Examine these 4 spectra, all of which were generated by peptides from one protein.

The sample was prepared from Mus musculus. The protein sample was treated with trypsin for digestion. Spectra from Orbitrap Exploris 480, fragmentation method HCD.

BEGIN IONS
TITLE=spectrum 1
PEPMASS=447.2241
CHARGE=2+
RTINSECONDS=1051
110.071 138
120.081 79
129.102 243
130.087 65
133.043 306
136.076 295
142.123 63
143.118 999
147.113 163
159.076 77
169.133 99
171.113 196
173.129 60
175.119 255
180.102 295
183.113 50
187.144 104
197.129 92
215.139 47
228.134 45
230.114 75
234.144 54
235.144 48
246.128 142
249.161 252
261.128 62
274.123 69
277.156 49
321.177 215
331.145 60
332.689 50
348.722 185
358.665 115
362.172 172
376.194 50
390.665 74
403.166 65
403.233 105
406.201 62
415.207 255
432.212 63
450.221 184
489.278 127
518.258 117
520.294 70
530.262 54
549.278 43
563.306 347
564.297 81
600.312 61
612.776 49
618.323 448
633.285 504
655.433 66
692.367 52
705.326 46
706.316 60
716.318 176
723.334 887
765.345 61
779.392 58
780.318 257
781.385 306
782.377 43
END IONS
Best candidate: GLC(+57.02)LESSK, 99%
Marked peaks:
a2	143.118
y6	723.334
y5	563.306
Imm-C(cam)	133.043
y1-H2O	129.102
y3	321.177
b2	171.113
y4	450.221
y6^2+	362.172
y1	147.113
internal C(+57.02)LE	403.166
y1-NH3	130.087
y4-H2O	432.212
b3	331.145
y6-NH3	706.316
y2	234.144
y6-H2O	705.326

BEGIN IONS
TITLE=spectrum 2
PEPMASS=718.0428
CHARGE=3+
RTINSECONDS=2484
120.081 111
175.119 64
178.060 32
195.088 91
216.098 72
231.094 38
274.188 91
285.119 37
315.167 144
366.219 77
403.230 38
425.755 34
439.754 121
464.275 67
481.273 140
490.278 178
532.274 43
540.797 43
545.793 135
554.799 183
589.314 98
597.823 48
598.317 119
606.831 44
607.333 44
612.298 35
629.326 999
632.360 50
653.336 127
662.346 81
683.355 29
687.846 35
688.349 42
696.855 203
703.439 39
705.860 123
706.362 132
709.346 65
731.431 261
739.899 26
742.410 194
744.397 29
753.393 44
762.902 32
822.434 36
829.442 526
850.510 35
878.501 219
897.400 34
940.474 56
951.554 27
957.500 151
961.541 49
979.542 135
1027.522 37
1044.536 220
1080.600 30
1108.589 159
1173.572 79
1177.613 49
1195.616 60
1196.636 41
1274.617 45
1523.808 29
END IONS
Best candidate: GHLRPAVFTESQSLPEEVR, 99%
Marked peaks:
y5	629.326
y7	829.442
b7	731.431
y9	1044.536
b8	878.501
b13-H2O^2+	696.855
y6	742.410
b10^2+	554.799
b9^2+	490.278
b10	1108.589
y8	957.500
y5^2+	315.167
b9-H2O^2+	481.273
b10-H2O^2+	545.793
b9	979.542
b13^2+ 13C	706.362
b12-H2O^2+	653.336
b13^2+	705.860
b8^2+	439.754
b11^2+	598.317
Imm-F	120.081
b11-H2O^2+	589.314
y2	274.188
b2	195.088
b12^2+	662.346
y10	1173.572
b7^2+	366.219
internal SQ	216.098
b4	464.275
y1	175.119
b11	1195.616
y8-NH3	940.474
b6	632.360
b11-H2O	1177.613
b9-H2O	961.541
y11	1274.617
b14-H2O^2+	753.393
y4	532.274
a7	703.439
y3	403.230
y5-NH3	612.298
a8	850.510
a10	1080.600
b14	1523.808
a9	951.554

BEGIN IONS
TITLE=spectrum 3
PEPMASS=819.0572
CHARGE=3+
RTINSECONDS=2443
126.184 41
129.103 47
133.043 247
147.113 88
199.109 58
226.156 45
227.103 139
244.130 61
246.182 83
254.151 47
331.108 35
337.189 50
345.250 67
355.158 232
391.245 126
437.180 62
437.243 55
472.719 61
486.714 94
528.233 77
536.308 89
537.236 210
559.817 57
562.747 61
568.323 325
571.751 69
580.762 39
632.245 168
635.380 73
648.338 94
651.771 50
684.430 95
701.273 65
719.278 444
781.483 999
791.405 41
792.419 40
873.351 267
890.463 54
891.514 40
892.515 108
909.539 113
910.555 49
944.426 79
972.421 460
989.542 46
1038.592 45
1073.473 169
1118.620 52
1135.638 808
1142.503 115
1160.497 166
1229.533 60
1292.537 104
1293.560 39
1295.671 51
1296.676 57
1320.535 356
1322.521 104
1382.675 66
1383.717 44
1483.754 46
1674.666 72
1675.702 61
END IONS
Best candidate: RDC(+57.02)AESPGVTSC(+57.02)PEQPPEIVVK, 99%
Marked peaks:
y7	781.483
y10	1135.638
b9	972.421
b6	719.278
b12	1320.535
y10^2+	568.323
b8	873.351
Imm-C(cam)	133.043
b10^2+	537.236
b10	1073.473
b5	632.245
b11	1160.497
internal PE	227.103
y7^2+	391.245
b11-H2O	1142.503
y8	909.539
y8-NH3	892.515
a12	1292.537
y6	684.430
b9^2+	486.714
y11^2+	648.338
internal PPEIV	536.308
y1	147.113
y2	246.182
a9	944.426
b10-H2O^2+	528.233
internal PPEIVV	635.380
b11-H2O^2+	571.751
y3	345.250
b6-H2O	701.273
b8^2+	437.180
internal PE-CO	199.109
y11 13C	1296.676
internal PPEI	437.243
y10-NH3	1118.620
y11	1295.671
b12-H2O^2+	651.771
y1-H2O	129.103
internal PGV	254.151
y13	1483.754
y9	1038.592
b11^2+	580.762

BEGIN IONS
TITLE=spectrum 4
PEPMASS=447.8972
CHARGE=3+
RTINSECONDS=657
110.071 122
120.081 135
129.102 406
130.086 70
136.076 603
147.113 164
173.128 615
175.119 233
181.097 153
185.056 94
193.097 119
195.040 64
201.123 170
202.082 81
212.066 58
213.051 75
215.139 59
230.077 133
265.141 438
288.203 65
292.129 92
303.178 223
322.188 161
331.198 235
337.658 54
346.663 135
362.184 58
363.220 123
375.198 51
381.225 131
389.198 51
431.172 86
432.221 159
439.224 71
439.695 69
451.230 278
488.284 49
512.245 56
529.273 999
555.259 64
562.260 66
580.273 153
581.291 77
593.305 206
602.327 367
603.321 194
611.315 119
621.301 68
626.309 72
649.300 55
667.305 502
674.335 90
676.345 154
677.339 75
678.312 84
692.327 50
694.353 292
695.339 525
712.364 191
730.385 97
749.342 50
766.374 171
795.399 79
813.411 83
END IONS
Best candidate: ELRPDTTPEQR, 99%
Marked peaks:
y4	529.273
b6-NH3	695.339
y4^2+	265.141
b6-H2O	694.353
y1	175.119
y2	303.178
b5-H2O	593.305
b6	712.364
y3	432.221
b3-H2O	381.225
b5	611.315
b7	813.411
b7-H2O	795.399
a2	215.139
y4-NH3	512.245

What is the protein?
Microtubule-associated protein (Map4, A0A0G2JFH2).

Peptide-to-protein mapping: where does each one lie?
RDCAESPGVTSCPEQPPEIVVK (195-216), ELRPDTTPEQR (347-357), GLCLESSK (449-456), GHLRPAVFTESQSLPEEVR (890-908).

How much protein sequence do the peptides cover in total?
60 out of 1441 residues (4%).